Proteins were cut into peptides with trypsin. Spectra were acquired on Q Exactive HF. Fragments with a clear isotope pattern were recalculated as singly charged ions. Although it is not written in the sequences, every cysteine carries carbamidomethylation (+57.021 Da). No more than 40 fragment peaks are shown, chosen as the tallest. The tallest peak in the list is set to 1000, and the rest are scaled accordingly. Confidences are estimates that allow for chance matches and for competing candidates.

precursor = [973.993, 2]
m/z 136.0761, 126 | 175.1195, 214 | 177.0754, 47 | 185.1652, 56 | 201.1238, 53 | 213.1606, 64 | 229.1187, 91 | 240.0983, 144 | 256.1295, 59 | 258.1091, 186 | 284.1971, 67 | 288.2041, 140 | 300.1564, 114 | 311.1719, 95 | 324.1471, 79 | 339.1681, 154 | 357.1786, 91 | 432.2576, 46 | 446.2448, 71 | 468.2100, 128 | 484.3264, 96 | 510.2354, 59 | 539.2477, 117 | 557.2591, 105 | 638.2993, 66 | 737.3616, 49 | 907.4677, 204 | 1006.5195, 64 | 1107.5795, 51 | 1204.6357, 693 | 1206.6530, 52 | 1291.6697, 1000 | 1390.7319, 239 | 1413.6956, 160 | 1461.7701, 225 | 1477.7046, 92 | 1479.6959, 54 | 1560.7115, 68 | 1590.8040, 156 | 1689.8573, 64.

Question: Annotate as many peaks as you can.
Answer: 175.1195 (y1 +R), 510.2354 (y4 +GYD), 638.2993 (y5 +Q), 737.3616 (y6 +V), 907.4677 (y8 +GL), 1006.5195 (y9 +V), 1107.5795 (y10 +T), 1204.6357 (y11 +P), 1291.6697 (y12 +S), 1390.7319 (y13 +V), 1461.7701 (y14 +A), 1590.8040 (y15 +E), 258.1091 (b2 +EQ), 357.1786 (b3 +V), 557.2591 (b5 +EA), 240.0983 (b2-H2O), 339.1681 (b3-H2O), 468.2100 (b4-H2O), 539.2477 (b5-H2O), 185.1652 (internal-LV-CO), 201.1238 (internal-TV), 213.1606 (internal-LV), 229.1187 (internal-VE), 300.1564 (internal-VEA), 136.0761 (immonium Y)

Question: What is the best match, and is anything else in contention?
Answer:
1. EQVEAVSPTVGLVQGYDR - 99%

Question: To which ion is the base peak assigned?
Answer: What appears at m/z 1291.6697 is y12, namely the last 12 residues (SPTVGLVQGYDR), charge 1+.

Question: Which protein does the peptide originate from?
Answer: Transcriptional regulator, TetR family (SRIMR7_12510, A0ABY3Z033), residues 94 to 111.

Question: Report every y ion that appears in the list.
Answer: y1, y4, y5, y6, y8, y9, y10, y11, y12, y13, y14 and y15.